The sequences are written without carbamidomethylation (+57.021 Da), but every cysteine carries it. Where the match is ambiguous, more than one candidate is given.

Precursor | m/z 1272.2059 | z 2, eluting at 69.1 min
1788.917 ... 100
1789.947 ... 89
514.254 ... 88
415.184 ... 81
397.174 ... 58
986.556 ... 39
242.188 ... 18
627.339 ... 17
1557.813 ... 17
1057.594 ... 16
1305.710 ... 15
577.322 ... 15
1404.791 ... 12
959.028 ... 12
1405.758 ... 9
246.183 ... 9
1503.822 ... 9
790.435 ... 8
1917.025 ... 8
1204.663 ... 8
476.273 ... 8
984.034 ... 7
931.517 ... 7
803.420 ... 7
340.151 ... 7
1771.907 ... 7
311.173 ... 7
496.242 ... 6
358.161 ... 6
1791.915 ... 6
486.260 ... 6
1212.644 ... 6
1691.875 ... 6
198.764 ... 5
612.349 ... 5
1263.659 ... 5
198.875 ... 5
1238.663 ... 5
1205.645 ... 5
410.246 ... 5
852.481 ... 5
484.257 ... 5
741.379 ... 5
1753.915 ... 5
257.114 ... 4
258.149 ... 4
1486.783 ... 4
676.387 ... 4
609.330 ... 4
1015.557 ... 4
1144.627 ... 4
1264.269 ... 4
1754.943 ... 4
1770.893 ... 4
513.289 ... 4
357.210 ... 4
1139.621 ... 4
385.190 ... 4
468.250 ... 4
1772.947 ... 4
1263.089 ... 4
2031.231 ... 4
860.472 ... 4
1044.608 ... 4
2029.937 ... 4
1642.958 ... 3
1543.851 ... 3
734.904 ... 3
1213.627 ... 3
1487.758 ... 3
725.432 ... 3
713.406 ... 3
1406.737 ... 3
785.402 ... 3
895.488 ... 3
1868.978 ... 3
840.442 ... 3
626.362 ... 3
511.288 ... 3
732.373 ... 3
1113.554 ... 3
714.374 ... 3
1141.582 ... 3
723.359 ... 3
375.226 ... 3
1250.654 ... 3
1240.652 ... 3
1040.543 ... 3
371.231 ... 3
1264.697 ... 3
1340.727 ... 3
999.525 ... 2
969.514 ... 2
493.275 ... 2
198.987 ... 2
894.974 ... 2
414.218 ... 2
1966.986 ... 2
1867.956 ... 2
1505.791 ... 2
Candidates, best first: {"[+27.9949]-VETGVLKPGMVVTFAPVNVTTEVK": "90%"}
PTMs: formylation on the N-terminus; Formula: C115H191N27O35S; Theoretical neutral mass: 2542.3717 Da; Precursor mass error: +10.1 ppm; Backbone bonds with an ion: 19 of 23; Precursor neutral mass: 2542.397 Da
Matched peaks: 246.183 y2; 375.226 y3; 476.273 y4; 577.322 y5; 676.387 y6; 790.435 y7; 986.556 y9; 1057.594 y10; 1204.663 y11; 1305.710 y12; 1404.791 y13; 1503.822 y14; 1691.875 y16; 894.974 y17++; 1917.025 y18; 959.028 y18++; 1015.557 y19++; 257.114 b2; 358.161 b3; 415.184 b4; 514.254 b5; 627.339 b6; 852.481 b8; 1040.543 b10; 1139.621 b11; 1238.663 b12; 1486.783 b14; 1557.813 b15; 984.034 b19++; 357.210 y3-H2O; 969.514 y9-NH3; 1771.907 y17-NH3; 340.151 b3-H2O; 397.174 b4-H2O; 496.242 b5-H2O; 609.330 b6-H2O; 734.904 b14-H2O++; 486.260 a5; 1263.659 p-NH3++; 242.188 internal LK; 311.173 internal PVN; 371.231 internal TGVL; 385.190 internal PGMV; 414.218 internal KPGM; 484.257 internal PGMVV; 511.288 internal PVNVT

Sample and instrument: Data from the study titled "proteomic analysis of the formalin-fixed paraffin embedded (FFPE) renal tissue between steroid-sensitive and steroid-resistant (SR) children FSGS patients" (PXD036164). The origin of the sample is Homo sapiens. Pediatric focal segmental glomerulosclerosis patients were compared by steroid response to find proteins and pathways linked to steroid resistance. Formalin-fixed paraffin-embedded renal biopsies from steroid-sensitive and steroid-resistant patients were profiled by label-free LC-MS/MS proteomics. The sample: material: kidney biopsy, formalin-fixed paraffin-embedded; clinical group: focal segmental glomerulosclerosis (children). Digested with trypsin. Peptides were fragmented with HCD and the spectra were recorded on Q Exactive HF.